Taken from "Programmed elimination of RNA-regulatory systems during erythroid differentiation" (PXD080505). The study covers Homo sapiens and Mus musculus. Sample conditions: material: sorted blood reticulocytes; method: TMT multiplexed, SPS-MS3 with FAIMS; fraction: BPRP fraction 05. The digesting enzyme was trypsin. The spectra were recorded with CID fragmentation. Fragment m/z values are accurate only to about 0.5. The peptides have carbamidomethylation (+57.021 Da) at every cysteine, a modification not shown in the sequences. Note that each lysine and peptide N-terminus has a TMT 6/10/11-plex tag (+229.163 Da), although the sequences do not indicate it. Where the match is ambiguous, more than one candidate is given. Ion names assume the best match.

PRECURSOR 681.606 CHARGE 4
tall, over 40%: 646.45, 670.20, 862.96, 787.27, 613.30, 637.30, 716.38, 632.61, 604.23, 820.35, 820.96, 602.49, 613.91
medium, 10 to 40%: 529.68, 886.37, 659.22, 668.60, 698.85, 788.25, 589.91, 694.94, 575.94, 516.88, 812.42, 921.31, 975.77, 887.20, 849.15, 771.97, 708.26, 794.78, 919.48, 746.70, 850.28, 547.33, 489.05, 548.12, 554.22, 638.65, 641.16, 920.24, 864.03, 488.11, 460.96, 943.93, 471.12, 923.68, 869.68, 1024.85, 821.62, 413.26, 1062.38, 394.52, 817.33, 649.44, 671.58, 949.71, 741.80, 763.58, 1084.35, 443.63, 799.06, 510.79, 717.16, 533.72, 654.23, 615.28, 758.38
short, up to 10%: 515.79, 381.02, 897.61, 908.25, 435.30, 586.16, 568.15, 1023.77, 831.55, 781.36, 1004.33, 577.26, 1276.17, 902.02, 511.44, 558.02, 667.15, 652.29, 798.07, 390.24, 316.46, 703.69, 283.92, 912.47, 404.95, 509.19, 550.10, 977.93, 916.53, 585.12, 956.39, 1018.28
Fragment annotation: 488.11 [y4], 602.49 [y5], 716.38 [y6], 787.27 [y7], 886.37 [y8], 703.69 [y13(2+)], 771.97 [y14(2+)], 820.35 [y15(2+)], 902.02 [y16(2+)], 975.77 [y17(2+)], 390.24 [b1], 489.05 [b2], 921.31 [b6], 1084.35 [b7], 862.96 [b13(2+)], 919.48 [b14(2+)], 613.30 [b14(3+)], 670.20 [b16(3+)], 585.12 [y5-17], 659.22 [b4-18], 471.12 [y4-17 or b2-18], 646.45 [b15(3+) or y12(2+)], 788.25 [y7 isotope], 887.20 [y8 isotope]
Best match: CVSTPFYPHIVGHLVANNQQGR (confidence 99%)
PTMs: only the fixed ones
Chemical formula: C118[13C]4H188N35[15N]O33S
Theoretical neutral mass: 2722.3965 Da
Intensity explained: 42%
Bond coverage: 13 of 21
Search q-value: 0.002
Organism: Mus musculus
Precursor neutral mass: 2722.395 Da
Order not shown by the fragments: S3-P5, I10-H13, Q19-R22